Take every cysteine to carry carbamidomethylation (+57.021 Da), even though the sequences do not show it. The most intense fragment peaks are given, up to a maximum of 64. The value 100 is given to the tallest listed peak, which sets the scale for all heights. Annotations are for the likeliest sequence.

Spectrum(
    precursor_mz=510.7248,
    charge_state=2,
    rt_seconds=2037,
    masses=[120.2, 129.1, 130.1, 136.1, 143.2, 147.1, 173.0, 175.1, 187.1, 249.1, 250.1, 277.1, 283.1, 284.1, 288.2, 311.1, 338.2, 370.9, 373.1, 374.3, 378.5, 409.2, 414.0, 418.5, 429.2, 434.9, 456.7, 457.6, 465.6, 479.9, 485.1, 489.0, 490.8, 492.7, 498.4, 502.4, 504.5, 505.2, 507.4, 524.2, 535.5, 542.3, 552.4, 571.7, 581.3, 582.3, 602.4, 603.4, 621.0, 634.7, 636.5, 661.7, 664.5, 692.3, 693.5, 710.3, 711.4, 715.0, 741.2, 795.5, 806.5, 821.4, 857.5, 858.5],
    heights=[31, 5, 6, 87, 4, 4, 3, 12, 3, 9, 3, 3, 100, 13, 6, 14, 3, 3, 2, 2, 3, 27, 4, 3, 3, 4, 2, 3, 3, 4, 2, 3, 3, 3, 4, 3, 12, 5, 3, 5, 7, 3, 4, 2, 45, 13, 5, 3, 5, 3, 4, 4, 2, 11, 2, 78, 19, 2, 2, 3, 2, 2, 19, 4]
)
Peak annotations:
F immonium 120.2
y1 175.1
a2 283.1
b2 311.1
y2 338.2
y3 409.2
y4 524.2
y5 581.3
y5 M+1 582.3
y6-H2O 692.3
y6-H2O M+1 693.5
y6 710.3
y6 M+1 711.4
y7 857.5
y7 M+1 858.5
Candidates, best first:
- YFEGDAYR, 0.99
Mods: none
Theoretical neutral mass: 1019.4349 Da
Precursor mass error: +0.2 ppm
Explained intensity: 58%
Bond coverage: 7 of 7
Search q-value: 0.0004
Protein match: Amidinotransferase (gatm, A0A1S1P0T0)
Species: Methylorubrum extorquens
Measured neutral mass: 1019.435 Da
Order not fixed by the main ion series: none

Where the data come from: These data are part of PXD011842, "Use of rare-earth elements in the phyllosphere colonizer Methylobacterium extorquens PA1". Sample species: Methylorubrum extorquens PA1. Sample details: strain: PA1; material: bacterial cells. The proteins had been digested by trypsin. Instrument and fragmentation method: Orbitrap Fusion, HCD. Fragment masses are of low resolution, good to about 0.5 m/z.